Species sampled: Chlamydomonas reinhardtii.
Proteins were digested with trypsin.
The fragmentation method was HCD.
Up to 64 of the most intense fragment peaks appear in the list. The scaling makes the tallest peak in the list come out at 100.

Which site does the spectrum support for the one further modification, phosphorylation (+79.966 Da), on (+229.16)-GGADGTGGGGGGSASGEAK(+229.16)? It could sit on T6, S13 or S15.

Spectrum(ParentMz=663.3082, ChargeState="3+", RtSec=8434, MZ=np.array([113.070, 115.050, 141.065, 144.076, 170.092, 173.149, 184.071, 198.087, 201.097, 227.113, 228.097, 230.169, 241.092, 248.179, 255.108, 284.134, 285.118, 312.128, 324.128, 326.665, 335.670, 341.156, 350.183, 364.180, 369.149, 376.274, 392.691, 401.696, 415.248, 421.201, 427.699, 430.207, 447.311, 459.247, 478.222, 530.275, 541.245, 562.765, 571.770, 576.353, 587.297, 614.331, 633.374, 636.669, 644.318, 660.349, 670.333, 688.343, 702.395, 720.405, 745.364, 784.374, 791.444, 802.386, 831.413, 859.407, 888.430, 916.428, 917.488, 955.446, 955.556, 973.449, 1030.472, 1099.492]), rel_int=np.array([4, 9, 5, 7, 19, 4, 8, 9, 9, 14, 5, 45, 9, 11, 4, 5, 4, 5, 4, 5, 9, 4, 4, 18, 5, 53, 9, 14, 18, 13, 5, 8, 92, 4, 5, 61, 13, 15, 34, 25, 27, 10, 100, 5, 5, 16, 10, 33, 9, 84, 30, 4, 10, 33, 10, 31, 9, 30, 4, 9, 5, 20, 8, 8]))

The location is S13: (+229.16)-GGADGTGGGGGGS(+79.97)ASGEAK(+229.16). S13 accounts for y5 at 720.405 and y6 at 791.444, which S15 cannot do. Supporting ion data: b6 at 688.343, b7 at 745.364 and b9 at 859.407. Fit: S13, not T6.

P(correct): 99%
Peak annotations:
ion	m/z
y4	633.374
y2	447.311
y5	720.405
b4	530.275
y1	376.274
intact tag	230.169
b8	802.386
b6	688.343
b9	859.407
b7	745.364
b10	916.428
b5	587.297
y3	576.353
b11	973.449
b3	415.248
a6	660.349
b6-H2O	670.333
y6	791.444
a9	831.413
b11-H2O	955.446
y5-H2O	702.395
a10	888.430
internal GG	115.050
b13-H3PO4	1099.492
b12	1030.472
y8-H3PO4	917.488
y8-H3PO4++	459.247
b8-H2O	784.374